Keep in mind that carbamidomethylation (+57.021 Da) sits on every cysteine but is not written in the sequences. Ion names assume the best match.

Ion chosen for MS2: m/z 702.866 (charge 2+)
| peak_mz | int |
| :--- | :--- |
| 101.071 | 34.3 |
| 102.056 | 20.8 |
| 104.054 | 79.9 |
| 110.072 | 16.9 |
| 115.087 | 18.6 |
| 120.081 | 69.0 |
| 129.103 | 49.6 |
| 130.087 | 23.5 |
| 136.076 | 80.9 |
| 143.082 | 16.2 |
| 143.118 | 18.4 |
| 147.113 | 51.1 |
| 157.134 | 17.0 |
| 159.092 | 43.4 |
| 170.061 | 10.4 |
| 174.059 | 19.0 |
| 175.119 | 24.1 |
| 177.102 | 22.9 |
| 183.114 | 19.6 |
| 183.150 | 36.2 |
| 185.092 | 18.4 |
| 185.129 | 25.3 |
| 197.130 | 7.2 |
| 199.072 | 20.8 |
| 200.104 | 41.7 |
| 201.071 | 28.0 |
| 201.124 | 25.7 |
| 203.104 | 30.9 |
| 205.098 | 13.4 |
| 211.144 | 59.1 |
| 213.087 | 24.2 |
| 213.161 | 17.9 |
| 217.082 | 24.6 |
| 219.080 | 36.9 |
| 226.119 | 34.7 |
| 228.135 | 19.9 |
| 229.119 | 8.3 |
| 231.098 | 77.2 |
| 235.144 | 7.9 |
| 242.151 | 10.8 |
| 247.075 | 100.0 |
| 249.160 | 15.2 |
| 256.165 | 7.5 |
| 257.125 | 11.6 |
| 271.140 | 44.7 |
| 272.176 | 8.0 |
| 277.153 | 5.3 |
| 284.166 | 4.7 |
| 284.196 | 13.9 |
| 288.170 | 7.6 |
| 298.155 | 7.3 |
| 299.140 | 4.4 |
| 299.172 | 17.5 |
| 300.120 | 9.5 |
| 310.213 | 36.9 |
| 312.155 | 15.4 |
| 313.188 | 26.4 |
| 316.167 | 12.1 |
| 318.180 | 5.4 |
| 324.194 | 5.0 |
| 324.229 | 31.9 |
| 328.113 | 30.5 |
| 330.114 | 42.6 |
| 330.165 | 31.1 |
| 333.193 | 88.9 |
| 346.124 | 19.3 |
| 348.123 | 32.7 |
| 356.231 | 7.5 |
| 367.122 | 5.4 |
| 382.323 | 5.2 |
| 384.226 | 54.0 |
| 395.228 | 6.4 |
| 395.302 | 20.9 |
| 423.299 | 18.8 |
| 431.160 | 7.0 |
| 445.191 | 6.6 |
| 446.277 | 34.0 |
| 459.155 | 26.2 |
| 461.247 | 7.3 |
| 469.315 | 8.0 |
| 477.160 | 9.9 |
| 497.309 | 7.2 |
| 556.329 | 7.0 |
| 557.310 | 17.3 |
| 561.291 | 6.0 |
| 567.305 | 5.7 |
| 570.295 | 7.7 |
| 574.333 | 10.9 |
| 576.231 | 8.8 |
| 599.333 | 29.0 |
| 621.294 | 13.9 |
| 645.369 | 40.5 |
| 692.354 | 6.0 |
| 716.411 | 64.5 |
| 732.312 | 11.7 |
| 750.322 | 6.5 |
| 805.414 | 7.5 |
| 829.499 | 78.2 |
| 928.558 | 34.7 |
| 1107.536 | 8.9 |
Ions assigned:
  147.113 y1+ +K
  333.193 y2+ +W
  446.277 y3+ +L
  574.333 y4+ +Q
  645.369 y5+ +A
  716.411 y6+ +A
  829.499 y7+ +L
  928.558 y8+ +V
  247.075 b2+ +MD
  348.123 b3+ +T
  477.160 b4+ +E
  576.231 b5+ +V
  129.103 y1-H2O+
  130.087 y1-NH3+
  316.167 y2-NH3+
  556.329 y4-H2O+
  557.310 y4-NH3+
  330.114 b3-H2O+
  459.155 b4-H2O+
  219.080 a2+
  256.165 int LAA
  271.140 int AAQ
  284.196 int VLA
  312.155 int TEV-H2O
  313.188 int AQL
  328.113 int DTE-H2O
  330.165 int TEV
  346.124 int DTE
  384.226 int LAAQ
  445.191 int DTEV
  101.071 Imm-Q
  102.056 Imm-E
  104.054 Imm-M
  159.092 Imm-W
ID: MDTEVLAAQLWK, very high, 99%
Modified residues: none
Matched intensity: 49%
Bonds covered: 10 of 11
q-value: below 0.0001
From protein: TatD family hydrolase (HMPREF9195_02370, A0AA87NK27)
Location: 236-247

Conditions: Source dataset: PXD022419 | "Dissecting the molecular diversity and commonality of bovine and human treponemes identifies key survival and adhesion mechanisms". Sample details: material: cell pellet. Proteins were digested with trypsin. Mass spectrometer: Q Exactive.